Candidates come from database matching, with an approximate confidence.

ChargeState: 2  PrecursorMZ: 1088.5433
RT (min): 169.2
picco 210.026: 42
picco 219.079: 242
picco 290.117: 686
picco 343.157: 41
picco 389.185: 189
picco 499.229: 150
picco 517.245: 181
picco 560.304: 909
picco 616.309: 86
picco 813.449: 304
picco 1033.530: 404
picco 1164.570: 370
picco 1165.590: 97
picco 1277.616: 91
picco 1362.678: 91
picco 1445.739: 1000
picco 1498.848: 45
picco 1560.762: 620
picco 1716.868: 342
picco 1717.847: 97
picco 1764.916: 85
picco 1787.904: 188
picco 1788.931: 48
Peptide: AM[+15.9949]AVAGVDPAIMGYGPVPSTQK
Est. probability: 80%
Not ruled out: SMAVAGVDPAIMGYGPVPSTQK, 10%
Another sequence also explains some of the peaks.
Fragment annotation for the first candidate:
y5+ 560.304
y8+ 813.449
y10+ 1033.530
y11+ 1164.570
y14+ 1445.739
y15+ 1560.762
y17+ 1716.868
y18+ 1787.904
b2+ 219.079
b3+ 290.117
b4+ 389.185
b6+ 517.245
b7+ 616.309
b6-H2O+ 499.229

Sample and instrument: The material is from Pseudomonas putida KT2440. The proteins were cleaved with trypsin. Acquisition was done on LTQ Orbitrap XL.